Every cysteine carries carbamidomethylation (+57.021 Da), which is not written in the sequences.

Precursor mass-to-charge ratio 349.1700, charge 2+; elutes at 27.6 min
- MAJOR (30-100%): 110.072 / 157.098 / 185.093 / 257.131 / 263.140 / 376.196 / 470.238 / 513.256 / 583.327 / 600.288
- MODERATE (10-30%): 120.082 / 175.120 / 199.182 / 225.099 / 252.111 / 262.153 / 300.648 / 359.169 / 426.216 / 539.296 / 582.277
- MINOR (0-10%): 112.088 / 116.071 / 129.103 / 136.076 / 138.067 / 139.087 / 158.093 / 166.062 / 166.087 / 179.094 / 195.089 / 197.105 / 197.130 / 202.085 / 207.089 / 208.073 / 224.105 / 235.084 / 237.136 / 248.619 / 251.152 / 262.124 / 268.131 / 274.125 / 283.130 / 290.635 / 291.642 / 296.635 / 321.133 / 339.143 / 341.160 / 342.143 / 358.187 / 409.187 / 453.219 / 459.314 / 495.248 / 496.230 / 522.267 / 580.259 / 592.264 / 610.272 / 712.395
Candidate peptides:
1. PSHNSR | 0.90
Formula: C27H44N12O10
Calculated monoisotopic mass: 696.3303 Da
Precursor mass error: -7.0 ppm
Matched intensity: 65%
Protein match: Centrosomal protein of 76 kDa (CEP76, Q8TAP6)
Measured neutral mass: 696.325 Da
Annotation: 175.120 -> y1, 262.153 -> y2, 376.196 -> y3, 513.256 -> y4, 257.131 -> y4(2+), 600.288 -> y5, 300.648 -> y5(2+), 185.093 -> b2, 158.093 -> y1-NH3, 358.187 -> y3-H2O, 359.169 -> y3-NH3, 495.248 -> y4-H2O, 496.230 -> y4-NH3, 248.619 -> y4-NH3(2+), 582.277 -> y5-H2O, 291.642 -> y5-H2O(2+), 157.098 -> a2, 197.105 -> int(SH-CO), 202.085 -> int(NS), 207.089 -> int(SH-H2O), 225.099 -> int(SH), 252.111 -> int(HN), 321.133 -> int(SHN-H2O), 339.143 -> int(SHN), 110.072 -> H immonium, 112.088 -> R-NH3 immonium

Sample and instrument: organism=Homo sapiens. Enzyme: trypsin. Fragment ions were generated by HCD.